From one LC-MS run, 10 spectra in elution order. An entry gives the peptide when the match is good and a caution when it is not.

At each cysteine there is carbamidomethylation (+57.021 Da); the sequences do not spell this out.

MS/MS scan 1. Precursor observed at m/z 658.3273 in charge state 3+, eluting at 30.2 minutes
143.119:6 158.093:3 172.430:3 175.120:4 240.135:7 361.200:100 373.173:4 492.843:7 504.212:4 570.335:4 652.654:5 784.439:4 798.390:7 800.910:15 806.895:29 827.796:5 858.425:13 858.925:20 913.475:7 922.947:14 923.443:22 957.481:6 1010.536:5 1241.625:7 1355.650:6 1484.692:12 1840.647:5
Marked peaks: 175.12 is y1 +R, 361.20 is y2 +W, 957.48 is y8, 800.91 is y13++, 858.43 is y14++ +D, 922.95 is y15++ +E, 373.17 is b3 +KED, 806.90 is b14++, 158.09 is y1-NH3, 240.14 is b2-H2O, 798.39 is b14-NH3++, 652.65 is precursor-NH3+++, 858.93 is y14++ isotope, 923.44 is y15++ isotope
Top candidate: KEDTEKERPVEVGDWR (90%)

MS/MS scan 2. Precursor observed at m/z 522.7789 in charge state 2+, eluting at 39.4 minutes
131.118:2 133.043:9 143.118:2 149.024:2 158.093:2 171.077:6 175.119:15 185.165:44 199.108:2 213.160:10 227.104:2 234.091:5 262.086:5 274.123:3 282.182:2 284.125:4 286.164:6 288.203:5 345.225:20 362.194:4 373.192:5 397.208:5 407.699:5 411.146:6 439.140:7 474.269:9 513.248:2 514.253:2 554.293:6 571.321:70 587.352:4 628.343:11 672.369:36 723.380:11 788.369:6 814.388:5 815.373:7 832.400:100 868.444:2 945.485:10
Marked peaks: 175.12 is y1 +R, 288.20 is y2 +I, 345.23 is y3 +G, 474.27 is y4 +E, 571.32 is y5 +P, 286.16 is y5++, 672.37 is y6 +T, 832.40 is y7 +C, 945.49 is y8 +L, 213.16 is b2 +VL, 373.19 is b3 +C, 158.09 is y1-NH3, 554.29 is y5-NH3, 814.39 is y7-H2O, 815.37 is y7-NH3, 407.70 is y7-H2O++, 185.17 is a2, 199.11 is int TP, 227.10 is int PE, 234.09 is int CT-CO, 262.09 is int CT, 274.12 is int LC, 284.13 is int PEG, 397.21 is int PEGI, 133.04 is imm(C(cam))
Top candidate: VLCTPEGIR (99%)

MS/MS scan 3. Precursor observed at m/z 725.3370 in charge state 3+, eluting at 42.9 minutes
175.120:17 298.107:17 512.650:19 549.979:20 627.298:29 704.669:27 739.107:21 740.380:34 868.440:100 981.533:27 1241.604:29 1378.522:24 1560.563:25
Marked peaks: 175.12 is y1 +R, 627.30 is y5, 740.38 is y6 +L, 868.44 is y7 +Q, 981.53 is y8 +I, 1241.60 is y10 +ME
Top candidate: KM(ox)EGDLNEMEIQLNHSNR (80%); KMEGDLNEM(ox)EIQLNHSNR (10%)

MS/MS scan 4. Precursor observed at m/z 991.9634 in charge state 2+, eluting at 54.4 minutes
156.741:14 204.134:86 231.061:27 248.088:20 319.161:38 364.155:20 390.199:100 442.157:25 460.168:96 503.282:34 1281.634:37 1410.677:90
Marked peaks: 204.13 is y2 +GK, 319.16 is y3 +D, 390.20 is y4 +A, 503.28 is y5 +I, 1281.63 is y12, 1410.68 is y13 +E, 231.06 is b2 +DD, 460.17 is b4 +QT, 442.16 is b4-H2O
Top candidate: DDQTLESGDKYDIIADGK (90%)

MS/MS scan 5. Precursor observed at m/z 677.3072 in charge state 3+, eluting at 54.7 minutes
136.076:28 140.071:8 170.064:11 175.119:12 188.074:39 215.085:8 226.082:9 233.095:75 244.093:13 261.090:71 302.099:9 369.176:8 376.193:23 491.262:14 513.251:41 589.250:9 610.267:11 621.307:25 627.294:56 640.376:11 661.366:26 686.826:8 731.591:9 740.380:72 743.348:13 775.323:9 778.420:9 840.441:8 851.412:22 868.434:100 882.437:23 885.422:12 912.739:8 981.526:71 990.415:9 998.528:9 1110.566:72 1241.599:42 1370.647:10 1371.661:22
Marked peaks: 175.12 is y1 +R, 376.19 is y3 +SN, 513.25 is y4 +H, 627.29 is y5 +N, 740.38 is y6 +L, 868.43 is y7 +Q, 981.53 is y8 +I, 491.26 is y8++, 1110.57 is y9 +E, 1241.60 is y10 +M, 621.31 is y10++, 1370.65 is y11 +E, 885.42 is y15++, 261.09 is b2 +ME, 610.27 is y5-NH3, 851.41 is y7-NH3, 233.10 is a2, 226.08 is int NE-H2O, 244.09 is int NE, 302.10 is int EGD
Top candidate: MEGDLNEMEIQLNHSNR (99%)

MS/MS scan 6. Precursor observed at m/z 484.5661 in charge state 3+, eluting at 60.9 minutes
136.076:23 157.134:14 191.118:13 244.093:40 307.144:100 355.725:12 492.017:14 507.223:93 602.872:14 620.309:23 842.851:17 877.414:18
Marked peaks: 307.14 is y2 +CK, 507.22 is y4 +AE, 620.31 is y5 +L, 877.41 is y8 +GEA, 191.12 is a2, 244.09 is int NE
Top candidate: AFNELGEALAECK (90%)

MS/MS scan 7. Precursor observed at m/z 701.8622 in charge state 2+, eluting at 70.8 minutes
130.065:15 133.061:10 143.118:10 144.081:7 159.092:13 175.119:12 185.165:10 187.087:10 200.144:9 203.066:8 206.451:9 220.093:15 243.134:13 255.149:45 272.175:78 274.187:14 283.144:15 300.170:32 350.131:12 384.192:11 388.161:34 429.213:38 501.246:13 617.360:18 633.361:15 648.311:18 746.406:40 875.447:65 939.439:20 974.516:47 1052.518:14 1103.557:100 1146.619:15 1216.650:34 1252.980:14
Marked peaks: 175.12 is y1 +R, 274.19 is y2 +V, 617.36 is y5 +TIE, 746.41 is y6 +E, 875.45 is y7 +E, 974.52 is y8 +V, 1103.56 is y9 +E, 1216.65 is y10 +L, 300.17 is b2 +WL, 429.21 is b3 +E, 272.18 is a2, 243.13 is int LE, 159.09 is imm(W)
Top candidate: WLEVEETIEVR (99%)

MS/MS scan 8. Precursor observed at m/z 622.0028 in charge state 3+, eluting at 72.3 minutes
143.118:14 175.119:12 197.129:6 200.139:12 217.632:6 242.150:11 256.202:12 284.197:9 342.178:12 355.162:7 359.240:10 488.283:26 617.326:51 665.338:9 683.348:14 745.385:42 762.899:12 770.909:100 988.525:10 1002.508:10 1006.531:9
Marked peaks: 175.12 is y1 +R, 359.24 is y3 +LA, 488.28 is y4 +E, 617.33 is y5 +E, 745.39 is y6 +Q, 770.91 is y13++, 1006.53 is b9, 988.53 is b9-H2O, 197.13 is a2, 242.15 is int LQ, 683.35 is int PVRDQS
Top candidate: (pyro)-QLVPVRDQSLQEELAR (90%)

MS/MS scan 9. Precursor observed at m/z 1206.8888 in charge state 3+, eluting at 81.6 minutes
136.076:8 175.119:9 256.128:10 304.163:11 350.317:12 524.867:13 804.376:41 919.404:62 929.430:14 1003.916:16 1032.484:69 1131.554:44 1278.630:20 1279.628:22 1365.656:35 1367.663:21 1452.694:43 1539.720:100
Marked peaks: 175.12 is y1 +R, 304.16 is y2 +E, 804.38 is y6, 919.40 is y7 +D, 1032.48 is y8 +L, 1131.55 is y9 +V, 1278.63 is y10 +F, 1365.66 is y11 +S, 1452.69 is y12 +S, 1539.72 is y13 +S, 136.08 is imm(Y), 1279.63 is y10 isotope
Top candidate: NPDKEDLGTYSVSVSDTDGVSSSFVLDEEELER (45%); NPDKEDIGTYSVSVSDTDGVSSSFVLDEEELER (45%)

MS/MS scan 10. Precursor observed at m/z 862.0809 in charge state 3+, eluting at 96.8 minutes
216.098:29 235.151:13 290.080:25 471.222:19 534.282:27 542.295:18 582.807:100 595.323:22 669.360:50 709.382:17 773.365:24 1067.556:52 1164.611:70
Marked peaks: 595.32 is y4, 1067.56 is y8, 534.28 is y8++, 1164.61 is y9 +P, 582.81 is y9++, 216.10 is b2 +NT, 773.37 is b7, 290.08 is int EC, 471.22 is int PPFE, 669.36 is int PPFEVV
Top candidate: NTEVSLECELSGTPPFEVVWYK (60%)

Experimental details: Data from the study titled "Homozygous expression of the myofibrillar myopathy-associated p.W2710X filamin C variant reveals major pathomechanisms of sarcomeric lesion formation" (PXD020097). Species of origin: Mus musculus. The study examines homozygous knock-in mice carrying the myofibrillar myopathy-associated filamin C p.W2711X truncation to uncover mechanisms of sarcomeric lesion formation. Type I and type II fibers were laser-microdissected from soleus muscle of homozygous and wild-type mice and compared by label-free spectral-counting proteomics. Sample details: material: soleus muscle fiber sarcoplasm, laser-microdissected; extract: tryptic digest. Peptides were generated by digestion with trypsin. Spectra from Q Exactive.